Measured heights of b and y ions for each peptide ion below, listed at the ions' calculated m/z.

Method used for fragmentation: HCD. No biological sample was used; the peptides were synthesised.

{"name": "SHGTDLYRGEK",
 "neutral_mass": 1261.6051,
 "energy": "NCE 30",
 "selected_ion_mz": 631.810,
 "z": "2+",
 "mz": [147.113,225.098,282.120,333.177,383.167,489.278,498.194,519.764,558.757,588.294,611.278,652.341,765.425,880.452,930.443,981.500,1038.521,1116.507],
 "I": [3,95,13,1,4,2,10,5,9,32,3,7,17,10,1,13,100,2],
 "annotation": ["y1","b2","b3","y3","b4","y4","b5","y9^2+","b10^2+","y10^2+","b6","y5","y6","y7","b8","y8","y9","b10"]}

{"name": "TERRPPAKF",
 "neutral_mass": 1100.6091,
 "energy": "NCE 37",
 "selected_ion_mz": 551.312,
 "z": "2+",
 "mz": [166.086,231.098,294.181,387.199,436.267,462.271,468.772,500.788,543.300,559.324,715.425],
 "I": [11,13,29,12,85,9,100,9,64,60,16],
 "annotation": ["y1","b2","y2","b3","y7^2+","y4","b8^2+","y8^2+","b4","y5","y6"]}

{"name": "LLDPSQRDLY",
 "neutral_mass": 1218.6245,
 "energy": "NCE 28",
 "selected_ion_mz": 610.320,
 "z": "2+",
 "mz": [182.081,227.175,295.165,342.202,391.196,405.727,439.255,439.722,463.241,497.235,519.783,526.287,553.777,566.293,654.346,694.352,781.384,810.447,878.437,925.474,993.464,1038.558,1106.548],
 "I": [9,31,2,32,1,1,1,47,4,17,5,1,2,3,1,4,10,1,100,5,61,4,5],
 "annotation": ["y1","b2","y2","b3","y6^2+","b7^2+","b4","y7^2+","b8^2+","y8^2+","b9^2+","b5","y9^2+","y4","b6","y5","y6","b7","y7","b8","y8","b9","y9"]}

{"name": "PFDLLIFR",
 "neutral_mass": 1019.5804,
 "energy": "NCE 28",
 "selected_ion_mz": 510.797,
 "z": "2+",
 "mz": [175.119,245.128,322.187,360.155,435.271,462.271,473.239,548.355,586.324,661.440,699.408,776.466,846.476,923.535],
 "I": [4,27,9,34,21,1,14,30,8,27,2,100,1,63],
 "annotation": ["y1","b2","y2","b3","y3","y7^2+","b4","y4","b5","y5","b6","y6","b7","y7"]}

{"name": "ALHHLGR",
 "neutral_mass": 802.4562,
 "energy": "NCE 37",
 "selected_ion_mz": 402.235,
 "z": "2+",
 "mz": [175.119,185.128,232.140,241.645,310.175,322.187,345.224,366.717,459.246,482.283,619.342,732.426],
 "I": [25,3,14,30,30,14,46,1,1,100,22,1],
 "annotation": ["y1","b2","y2","y4^2+","y5^2+","b3","y3","y6^2+","b4","y4","y5","y6"]}

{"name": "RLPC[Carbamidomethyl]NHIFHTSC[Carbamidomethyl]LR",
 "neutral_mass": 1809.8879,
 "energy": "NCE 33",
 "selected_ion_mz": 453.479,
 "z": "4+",
 "mz": [175.119,184.126,224.620,264.142,268.136,270.192,288.203,318.660,367.245,387.190,389.693,390.866,392.535,426.217,428.880,446.235,448.234,455.228,460.724,508.571,514.575,517.266,519.769,527.276,535.266,546.266,585.795,588.298,636.313,638.822,641.319,642.817,722.832,762.353,771.359,773.372,778.378,891.462,920.441,1033.525,1038.530],
 "I": [25,1,2,1,5,45,14,6,2,23,77,4,9,8,1,46,55,2,7,5,3,10,26,20,100,1,7,8,64,1,38,2,1,4,1,10,20,6,12,2,9],
 "annotation": ["y1","b3^2+","y3^2+","b4^2+","y4^2+","b2","y2","y5^2+","b3","y6^2+","b6^2+","y9^3+","b9^3+","b10^3+","y10^3+","b7^2+","y3","b11^3+","y7^2+","b12^3+","y12^3+","y8^2+","b8^2+","b4","y4","b13^3+","y9^2+","b9^2+","y5","b10^2+","b5","y10^2+","y11^2+","b12^2+","y12^2+","y6","b6","b7","y7","y8","b8"]}

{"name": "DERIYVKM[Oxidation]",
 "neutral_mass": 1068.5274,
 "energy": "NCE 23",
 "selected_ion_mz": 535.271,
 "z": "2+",
 "mz": [166.053,294.148,393.217,401.178,413.236,452.748,477.758,514.262,556.280,669.364,677.325,776.394,904.489],
 "I": [47,19,5,3,5,6,100,5,3,2,10,44,61],
 "annotation": ["y1","y2","y3","b3","y6^2+","b7^2+","y7^2+","b4","y4","y5","b5","b6","b7"]}

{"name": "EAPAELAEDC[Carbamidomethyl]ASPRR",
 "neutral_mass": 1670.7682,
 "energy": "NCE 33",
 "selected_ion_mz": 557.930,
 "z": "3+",
 "mz": [175.119,201.087,258.156,293.675,298.140,369.177,373.690,428.273,431.203,495.725,515.305,531.243,586.342,587.785,611.304,652.307,687.825,736.352,746.373,771.870,861.400,990.442,1061.479,1174.563],
 "I": [9,10,1,1,31,1,32,2,11,16,1,63,1,73,2,88,100,57,5,1,1,1,1,1],
 "annotation": ["y1","b2","y4^2+","y5^2+","b3","b4","y6^2+","y3","y7^2+","y8^2+","y4","y9^2+","y5","y10^2+","b6","y11^2+","y12^2+","y13^2+","y6","y14^2+","y7","y8","y9","y10"]}

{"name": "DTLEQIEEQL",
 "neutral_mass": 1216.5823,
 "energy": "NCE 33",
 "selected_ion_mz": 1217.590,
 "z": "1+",
 "mz": [132.102,217.082,260.160,330.166,389.203,459.209,518.246,587.267,631.330,700.351,759.388,829.394,958.436,1086.495],
 "I": [2,26,19,47,10,100,4,78,4,46,2,15,6,1],
 "annotation": ["y1","b2","y2","b3","y3","b4","y4","b5","y5","b6","y6","b7","b8","b9"]}

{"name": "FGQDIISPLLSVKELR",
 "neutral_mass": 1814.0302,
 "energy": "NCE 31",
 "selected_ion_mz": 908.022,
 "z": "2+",
 "mz": [175.119,205.097,288.203,333.156,417.246,448.183,527.835,545.341,561.267,571.351,627.893,644.409,674.351,684.435,731.441,741.948,761.383,805.977,834.488,844.525,858.436,957.609,971.520,1054.662,1084.604,1141.694,1254.778,1367.862,1482.889,1527.842,1640.926],
 "I": [3,3,9,11,3,35,3,5,23,6,5,3,7,6,11,5,5,4,6,6,1,3,2,73,1,100,70,9,8,2,1],
 "annotation": ["y1","b2","y2","b3","y3","b4","y9^2+","y4","b5","y10^2+","y11^2+","y5","b6","y12^2+","y6","y13^2+","b7","y14^2+","y15^2+","y7","b8","y8","b9","y9","b10","y10","y11","y12","y13","b14","b15"]}